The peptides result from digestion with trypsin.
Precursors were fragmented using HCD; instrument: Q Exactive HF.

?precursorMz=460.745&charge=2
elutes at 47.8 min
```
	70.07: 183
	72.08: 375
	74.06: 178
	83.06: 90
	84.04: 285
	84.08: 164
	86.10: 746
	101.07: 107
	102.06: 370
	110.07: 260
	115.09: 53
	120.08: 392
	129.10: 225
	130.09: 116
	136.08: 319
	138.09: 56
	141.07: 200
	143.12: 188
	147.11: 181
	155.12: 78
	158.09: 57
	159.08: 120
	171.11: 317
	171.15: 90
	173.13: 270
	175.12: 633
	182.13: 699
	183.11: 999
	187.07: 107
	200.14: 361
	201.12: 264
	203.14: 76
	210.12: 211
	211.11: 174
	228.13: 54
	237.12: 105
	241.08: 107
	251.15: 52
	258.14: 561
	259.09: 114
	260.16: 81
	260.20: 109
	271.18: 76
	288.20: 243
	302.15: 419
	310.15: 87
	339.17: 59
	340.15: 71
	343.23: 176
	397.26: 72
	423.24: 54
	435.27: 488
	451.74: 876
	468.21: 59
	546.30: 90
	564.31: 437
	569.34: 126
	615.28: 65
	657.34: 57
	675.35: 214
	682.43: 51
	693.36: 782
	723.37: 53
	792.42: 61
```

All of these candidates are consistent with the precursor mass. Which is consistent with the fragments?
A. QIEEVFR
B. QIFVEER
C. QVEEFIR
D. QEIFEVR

QVEEFIR (C). The number of matched b and y ions is 2 for A, 2 for B, 7 for C and 2 for D.

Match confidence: confident, 99%
Peak labels: precursor-H2O++ = 451.74, y5 = 693.36, L/I immonium = 86.10, y1 = 175.12, y3 = 435.27, y4 = 564.31, F immonium = 120.08, V immonium = 72.08, E immonium = 102.06, a2 = 200.14, E-H2O immonium = 84.04, y2 = 288.20, y5-H2O = 675.35, b2-H2O = 210.12, b2-NH3 = 211.11, int(EE) = 259.09, a1 = 101.07, int(EE-H2O) = 241.08, y4-H2O = 546.30, y2-NH3 = 271.18, b3-NH3 = 340.15, b5-H2O = 615.28, y6 = 792.42, b4-H2O = 468.21, b3-H2O = 339.17, y1-NH3 = 158.09, b2 = 228.13